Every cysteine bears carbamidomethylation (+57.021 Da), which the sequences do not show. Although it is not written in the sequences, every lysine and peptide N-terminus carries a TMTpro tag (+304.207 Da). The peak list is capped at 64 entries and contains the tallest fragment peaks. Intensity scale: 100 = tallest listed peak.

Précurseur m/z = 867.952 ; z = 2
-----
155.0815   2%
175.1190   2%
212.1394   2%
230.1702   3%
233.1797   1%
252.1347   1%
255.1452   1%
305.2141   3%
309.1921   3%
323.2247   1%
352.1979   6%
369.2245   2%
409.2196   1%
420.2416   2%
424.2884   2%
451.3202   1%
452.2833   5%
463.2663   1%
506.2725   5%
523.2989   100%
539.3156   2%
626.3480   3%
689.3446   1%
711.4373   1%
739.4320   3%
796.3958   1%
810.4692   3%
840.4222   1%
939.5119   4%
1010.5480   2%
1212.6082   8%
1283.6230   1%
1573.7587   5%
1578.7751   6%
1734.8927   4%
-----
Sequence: FSSLAEASDPGPPR
ID confidence: confident, 99%
Molecular formula: C70[13C]7H120N18[15N]2O25
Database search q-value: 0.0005
From protein: LIM domain-binding protein 3 (LDB3, O75112)
Position in protein: 152-165
Neutral mass: 1733.889 Da
Fragment annotation: 155.0815 [PG internal] | 175.1190 [y1] | 252.1347 [PGP internal] | 255.1452 [y2-NH3] | 305.2141 [tag ion] | 352.1979 [y3-NH3] | 369.2245 [y3] | 409.2196 [y4-NH3] | 424.2884 [a1] | 452.2833 [b1] | 506.2725 [y5-NH3] | 523.2989 [y5] | 539.3156 [b2] | 626.3480 [b3] | 711.4373 [a4] | 739.4320 [b4] | 796.3958 [y8] | 810.4692 [b5] | 939.5119 [b6] | 1010.5480 [b7] | 1212.6082 [b9] | 1283.6230 [y13] | 1734.8927 [parent]

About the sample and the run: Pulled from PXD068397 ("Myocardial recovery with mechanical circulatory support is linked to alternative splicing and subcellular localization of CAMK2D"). In terms of species, the sample is from Homo sapiens. The digestion used trypsin. Instrument | Q Exactive HF-X. The peak lists were processed by MaxQuant, which moves fragments of known charge to their 1+ m/z.